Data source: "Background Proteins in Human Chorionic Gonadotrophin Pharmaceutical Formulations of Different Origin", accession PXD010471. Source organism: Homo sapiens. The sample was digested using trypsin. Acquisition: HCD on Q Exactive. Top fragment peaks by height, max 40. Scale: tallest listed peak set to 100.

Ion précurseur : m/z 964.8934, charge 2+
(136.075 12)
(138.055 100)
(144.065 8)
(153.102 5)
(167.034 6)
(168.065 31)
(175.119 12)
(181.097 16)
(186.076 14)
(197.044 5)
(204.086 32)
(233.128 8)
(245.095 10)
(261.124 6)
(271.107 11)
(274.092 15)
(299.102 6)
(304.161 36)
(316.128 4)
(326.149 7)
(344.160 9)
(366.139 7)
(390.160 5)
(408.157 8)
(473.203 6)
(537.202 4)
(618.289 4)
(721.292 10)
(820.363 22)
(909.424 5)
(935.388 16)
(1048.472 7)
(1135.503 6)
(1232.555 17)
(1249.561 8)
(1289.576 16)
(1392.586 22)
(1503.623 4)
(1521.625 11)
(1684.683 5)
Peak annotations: 175.119 (y1+ +R); 304.161 (y2+ +E); 618.289 (y5+ +AQD); 721.292 (y6+ +C); 820.363 (y7+ +V); 935.388 (y8+ +D); 1048.472 (y9+ +L); 1135.503 (y10+ +S); 1232.555 (y11+ +P); 1289.576 (y12+ +G); 1392.586 (y13+ +C); 1521.625 (y14+ +E); 1684.683 (y15+ +Y); 245.095 (b2+ +M[Oxidation]P); 408.157 (b3+ +Y); 537.202 (b4+ +E); 1503.623 (y14-H2O+); 181.097 (b2-CH4SO+); 344.160 (b3-CH4SO+); 473.203 (b4-CH4SO+); 233.128 (internal PY-CO); 261.124 (internal PY); 136.075 (imm(Y))
Peptide call: M[Oxidation]PYECGPSLDVCAQDER
Match confidence: 70%
Close rivals: MP[Oxidation]YECGPSLDVCAQDER, probability 30%
These differ only in where the modification sits.
Protein: Complement component C7 (C7, P10643) | Protein positions: 717-733